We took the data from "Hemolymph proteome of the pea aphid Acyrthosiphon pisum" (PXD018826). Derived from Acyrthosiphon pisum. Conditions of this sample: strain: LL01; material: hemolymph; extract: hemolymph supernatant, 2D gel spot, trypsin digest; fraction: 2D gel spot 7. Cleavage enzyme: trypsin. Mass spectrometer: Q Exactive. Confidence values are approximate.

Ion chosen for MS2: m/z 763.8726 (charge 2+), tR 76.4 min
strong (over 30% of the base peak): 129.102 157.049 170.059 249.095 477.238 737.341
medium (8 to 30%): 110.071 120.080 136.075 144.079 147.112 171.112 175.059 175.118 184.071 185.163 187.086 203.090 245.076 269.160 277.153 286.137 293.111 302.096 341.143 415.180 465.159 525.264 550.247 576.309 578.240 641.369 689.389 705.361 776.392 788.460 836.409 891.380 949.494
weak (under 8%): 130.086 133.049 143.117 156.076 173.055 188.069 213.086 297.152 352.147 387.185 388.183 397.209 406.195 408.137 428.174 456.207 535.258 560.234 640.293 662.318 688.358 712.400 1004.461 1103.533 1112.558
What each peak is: 129.10: y1-H2O; 130.09: y1-NH3; 136.08: imm. Y; 143.12: a2; 147.11: y1; 171.11: b2; 286.14: b3; 302.10: internal GDE; 341.14: internal PDQ; 387.19: a4; 388.18: internal EYL-H2O; 397.21: y3; 406.20: internal EYL; 408.14: internal DEY; 415.18: b4; 428.17: internal PDQS; 465.16: internal GDEY; 525.26: y4; 550.25: a5; 560.23: b5-H2O; 578.24: b5; 640.29: y5; 737.34: y6; 836.41: y7; 949.49: y8; 1112.56: y9
Likeliest peptide: IGDEYLVPDQSYK - 99%
Modifications: none
Molecular formula: C69H103N15O24
Calculated mass: 1525.7300 Da
Precursor mass error: +0.4 ppm
Intensity explained: 44%
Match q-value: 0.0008
Precursor neutral mass: 1525.731 Da
Stretches of unproven order: I1-G2, S11-Y12